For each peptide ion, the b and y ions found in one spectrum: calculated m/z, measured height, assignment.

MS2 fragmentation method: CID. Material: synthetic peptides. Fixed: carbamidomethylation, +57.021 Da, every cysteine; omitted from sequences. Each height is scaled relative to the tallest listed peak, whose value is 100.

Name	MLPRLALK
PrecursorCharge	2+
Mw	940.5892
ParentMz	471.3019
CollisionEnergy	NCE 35
# Peak m/z | height | label
147.113 | 6.0 | y1
245.132 | 11.0 | b2
260.197 | 4.0 | y2
331.234 | 2.0 | y3
341.707 | 2.0 | b6 2+
349.240 | 66.0 | y6 2+
405.782 | 8.0 | y7 2+
444.318 | 7.0 | y4
498.286 | 2.0 | b4
600.419 | 2.0 | y5
611.370 | 3.0 | b5
682.407 | 15.0 | b6
697.472 | 100.0 | y6
795.491 | 39.0 | b7
810.556 | 4.0 | y7

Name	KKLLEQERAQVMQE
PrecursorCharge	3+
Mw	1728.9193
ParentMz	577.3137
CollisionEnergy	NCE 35
# Peak m/z | height | label
242.186 | 2.0 | b4 2+
276.119 | 5.0 | y2
370.281 | 1.0 | b3
407.159 | 5.0 | y3
435.258 | 1.0 | b7 2+
483.365 | 2.0 | b4
506.228 | 5.0 | y4
513.309 | 13.0 | b8 2+
548.827 | 3.0 | b9 2+
559.767 | 24.0 | y9 2+
612.857 | 17.0 | b10 2+
624.288 | 2.0 | y10 2+
634.286 | 2.0 | y5
662.391 | 59.0 | b11 2+
680.830 | 3.0 | y11 2+
705.324 | 1.0 | y6
727.911 | 96.0 | b12 2+
737.372 | 4.0 | y12 2+
740.466 | 2.0 | b6
791.940 | 100.0 | b13 2+
801.419 | 11.0 | y13 2+
861.425 | 1.0 | y7
1025.610 | 3.0 | b8

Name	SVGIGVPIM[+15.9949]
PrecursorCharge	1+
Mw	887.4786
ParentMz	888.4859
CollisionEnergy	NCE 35
# Peak m/z | height | label
279.137 | 1.0 | y2
376.190 | 100.0 | y3
475.258 | 2.0 | y4
513.303 | 7.0 | b6
532.280 | 5.0 | y5
610.356 | 1.0 | b7
645.364 | 3.0 | y6
702.385 | 18.0 | y7
723.440 | 8.0 | b8

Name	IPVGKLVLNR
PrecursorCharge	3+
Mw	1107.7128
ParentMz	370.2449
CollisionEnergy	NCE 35
# Peak m/z | height | label
211.144 | 2.2 | b2
400.261 | 4.4 | y7 2+
402.246 | 3.3 | y3
449.795 | 34.5 | y8 2+
495.329 | 2.2 | b5
498.322 | 100.0 | y9 2+
501.314 | 1.1 | y4

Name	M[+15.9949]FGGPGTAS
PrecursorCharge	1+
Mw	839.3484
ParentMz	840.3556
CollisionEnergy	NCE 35
# Peak m/z | height | label
295.111 | 1.4 | b2
352.133 | 4.1 | b3
409.154 | 2.7 | b4
432.209 | 47.9 | y5
489.230 | 27.4 | y6
506.207 | 2.7 | b5
546.252 | 31.5 | y7
563.228 | 12.3 | b6
664.276 | 37.0 | b7
693.320 | 2.7 | y8
735.313 | 100.0 | b8

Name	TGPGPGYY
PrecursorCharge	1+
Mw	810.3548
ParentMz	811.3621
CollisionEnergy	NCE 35
# Peak m/z | height | label
345.145 | 2.0 | y2
467.225 | 2.0 | b6
499.219 | 24.0 | y4
556.240 | 3.0 | y5
630.288 | 19.0 | b7
653.293 | 100.0 | y6
710.314 | 3.0 | y7

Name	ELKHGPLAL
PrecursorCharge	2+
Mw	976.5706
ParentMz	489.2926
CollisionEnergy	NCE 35
# Peak m/z | height | label
203.139 | 25.0 | y2
413.276 | 100.0 | y4
423.745 | 100.0 | b8 2+
424.771 | 75.0 | y8 2+
470.297 | 50.0 | y5
607.356 | 25.0 | y6

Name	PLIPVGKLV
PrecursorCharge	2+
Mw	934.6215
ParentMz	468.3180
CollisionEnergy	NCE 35
# Peak m/z | height | label
211.144 | 50.0 | b2
231.170 | 3.0 | y2
324.228 | 48.0 | b3
363.250 | 4.0 | y7 2+
409.779 | 16.0 | b8 2+
416.287 | 2.0 | y4
515.355 | 1.0 | y5
520.349 | 2.0 | b5
612.408 | 100.0 | y6
705.466 | 5.0 | b7
725.492 | 18.0 | y7
818.550 | 3.0 | b8

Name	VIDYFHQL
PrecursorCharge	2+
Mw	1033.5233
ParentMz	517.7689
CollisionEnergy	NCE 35
# Peak m/z | height | label
213.160 | 23.0 | b2
328.187 | 10.0 | b3
397.219 | 5.0 | y3
452.222 | 6.0 | b7 2+
468.235 | 2.0 | y7 2+
491.250 | 6.0 | b4
544.288 | 13.0 | y4
638.318 | 2.0 | b5
707.351 | 13.0 | y5
775.377 | 1.0 | b6
822.378 | 100.0 | y6
903.436 | 2.0 | b7
935.462 | 3.0 | y7

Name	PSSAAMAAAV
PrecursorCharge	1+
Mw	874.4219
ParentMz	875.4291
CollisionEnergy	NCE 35
# Peak m/z | height | label
343.161 | 3.0 | b4
414.198 | 7.0 | b5
533.275 | 3.0 | y6
545.239 | 14.0 | b6
604.312 | 1.0 | y7
616.276 | 25.0 | b7
687.313 | 62.0 | b8
691.344 | 1.0 | y8
758.350 | 100.0 | b9
778.376 | 1.0 | y9

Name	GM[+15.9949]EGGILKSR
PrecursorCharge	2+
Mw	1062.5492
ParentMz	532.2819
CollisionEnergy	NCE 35
# Peak m/z | height | label
175.119 | 9.0 | y1
205.064 | 18.0 | b2
262.151 | 43.0 | y2
334.107 | 14.0 | b3
337.221 | 4.0 | y6 2+
365.732 | 44.0 | y7 2+
390.246 | 51.0 | y3
391.128 | 11.0 | b4
401.710 | 7.0 | b8 2+
430.253 | 92.0 | y8 2+
445.226 | 6.0 | b9 2+
448.150 | 6.0 | b5
503.330 | 100.0 | y4
561.234 | 12.0 | b6
616.414 | 19.0 | y5
673.436 | 34.0 | y6
674.318 | 28.0 | b7
730.457 | 98.0 | y7
802.413 | 13.0 | b8
859.500 | 77.0 | y8
889.445 | 10.0 | b9

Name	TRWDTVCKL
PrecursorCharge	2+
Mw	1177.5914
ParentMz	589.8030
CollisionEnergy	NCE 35
# Peak m/z | height | label
258.156 | 5.0 | b2
260.197 | 21.0 | y2
380.193 | 3.0 | b6 2+
420.228 | 26.0 | y3
444.235 | 2.0 | b3
460.208 | 4.0 | b7 2+
461.229 | 2.0 | y7 2+
519.296 | 4.0 | y4
524.256 | 20.0 | b8 2+
539.279 | 3.0 | y8 2+
559.262 | 62.0 | b4
620.344 | 28.0 | y5
660.310 | 15.0 | b5
735.371 | 3.0 | y6
759.378 | 92.0 | b6
919.409 | 100.0 | b7
921.450 | 9.0 | y7
1047.504 | 8.0 | b8

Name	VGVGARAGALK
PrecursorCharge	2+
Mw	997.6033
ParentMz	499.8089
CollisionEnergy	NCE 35
# Peak m/z | height | label
147.113 | 9.0 | y1
157.097 | 3.0 | b2
230.150 | 1.0 | y5 2+
256.166 | 6.0 | b3
260.197 | 9.0 | y2
308.200 | 1.0 | y6 2+
313.187 | 3.0 | b4
331.234 | 4.0 | y3
334.696 | 2.0 | b8 2+
343.719 | 3.0 | y7 2+
370.214 | 4.0 | b9 2+
372.230 | 25.0 | y8 2+
384.224 | 3.0 | b5
388.255 | 4.0 | y4
421.764 | 54.0 | y9 2+
426.756 | 8.0 | b10 2+
450.275 | 61.0 | y10 2+
459.293 | 14.0 | y5
540.325 | 9.0 | b6
611.362 | 9.0 | b7
615.394 | 13.0 | y6
668.384 | 11.0 | b8
686.431 | 13.0 | y7
739.421 | 40.0 | b9
743.452 | 48.0 | y8
842.521 | 9.0 | y9
852.505 | 100.0 | b10
899.542 | 13.0 | y10